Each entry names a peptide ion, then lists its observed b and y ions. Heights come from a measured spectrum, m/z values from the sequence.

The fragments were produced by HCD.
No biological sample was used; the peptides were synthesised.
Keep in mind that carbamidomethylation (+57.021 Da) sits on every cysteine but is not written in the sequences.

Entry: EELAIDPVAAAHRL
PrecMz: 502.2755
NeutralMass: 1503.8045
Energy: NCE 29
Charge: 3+
mz_values: [132.102, 248.653, 259.092, 284.172, 288.203, 319.690, 369.224, 372.177, 417.751, 425.262, 443.214, 475.264, 496.299, 531.806, 556.298, 567.325, 567.336, 623.867, 638.373, 671.325, 688.388, 737.442, 768.377, 834.494, 949.521, 1062.605, 1133.643]
intensity_values: [2.5, 0.8, 19.3, 3.0, 3.8, 6.2, 3.1, 4.1, 100.0, 8.7, 2.8, 58.3, 17.2, 32.3, 1.2, 58.7, 58.7, 11.8, 52.6, 4.8, 0.8, 6.8, 1.3, 27.7, 12.2, 1.5, 0.6]
ion: ["y1+", "y4++", "b2+", "y5++", "y2+", "y6++", "y7++", "b3+", "y8++", "y3+", "b4+", "y9++", "y4+", "y10++", "b5+", "y11++", "y5+", "y12++", "y6+", "b6+", "y13++", "y7+", "b7+", "y8+", "y9+", "y10+", "y11+"]

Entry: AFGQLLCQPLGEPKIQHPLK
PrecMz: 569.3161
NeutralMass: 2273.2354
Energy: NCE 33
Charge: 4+
mz_values: [147.113, 219.113, 260.197, 357.250, 404.193, 452.938, 480.803, 517.277, 573.835, 630.361, 630.377, 678.904, 735.451, 790.392, 822.948, 879.490, 936.032, 960.599, 1146.663, 1356.800]
intensity_values: [49.6, 24.1, 4.7, 45.2, 15.4, 4.9, 33.2, 28.1, 29.3, 41.5, 41.5, 100.0, 24.0, 7.2, 15.8, 7.8, 5.9, 46.5, 21.9, 6.4]
ion: ["y1+", "b2+", "y2+", "y3+", "b4+", "y12+++", "y8++", "b5+", "y10++", "b6+", "y11++", "y12++", "y6+", "b7+", "y14++", "y15++", "y16++", "y8+", "y10+", "y12+"]

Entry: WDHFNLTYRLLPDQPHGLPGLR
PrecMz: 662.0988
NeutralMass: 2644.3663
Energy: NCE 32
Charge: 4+
mz_values: [175.119, 302.114, 345.224, 375.224, 423.751, 439.172, 442.277, 487.254, 487.780, 555.361, 586.241, 593.820, 611.676, 612.383, 617.294, 649.371, 650.362, 673.836, 678.671, 687.385, 697.678, 730.378, 735.373, 736.408, 749.442, 782.094, 820.436, 836.418, 846.494, 900.447, 973.552, 974.553, 1030.574, 1104.108, 1186.633, 1459.748]
intensity_values: [19.4, 7.0, 3.0, 40.7, 44.7, 25.5, 55.0, 2.4, 14.3, 12.7, 6.7, 21.2, 3.5, 100.0, 6.2, 6.1, 7.0, 14.0, 4.3, 30.5, 6.5, 28.3, 6.6, 58.3, 37.0, 29.2, 15.9, 21.2, 25.6, 14.8, 8.8, 9.1, 10.6, 6.6, 6.0, 5.1]
ion: ["y1+", "b2+", "y3+", "y7++", "y8++", "b3+", "y4+", "b11+++", "y9++", "y5+", "b4+", "y11++", "y16+++", "y6+", "b9++", "y17+++", "y12++", "b10++", "b16+++", "y18+++", "b17+++", "b11++", "b18+++", "y19+++", "y7+", "y20+++", "y21+++", "b13++", "y8+", "b14++", "y17++", "y9+", "y18++", "y19++", "y11+", "b11+"]

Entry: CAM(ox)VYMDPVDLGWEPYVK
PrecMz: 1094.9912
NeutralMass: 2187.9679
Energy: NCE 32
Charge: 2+
mz_values: [147.113, 232.075, 246.181, 379.110, 409.245, 478.179, 506.297, 635.340, 641.242, 772.283, 821.419, 878.441, 991.525, 1106.552, 1302.673, 1417.700, 1548.740, 1711.804]
intensity_values: [2.9, 21.1, 11.3, 100.0, 1.9, 27.4, 76.5, 13.6, 8.3, 2.2, 3.9, 16.8, 19.4, 13.0, 47.5, 13.1, 10.7, 9.3]
ion: ["y1+", "b2+", "y2+", "b3+", "y3+", "b4+", "y4+", "y5+", "b5+", "b6+", "y6+", "y7+", "y8+", "y9+", "y11+", "y12+", "y13+", "y14+"]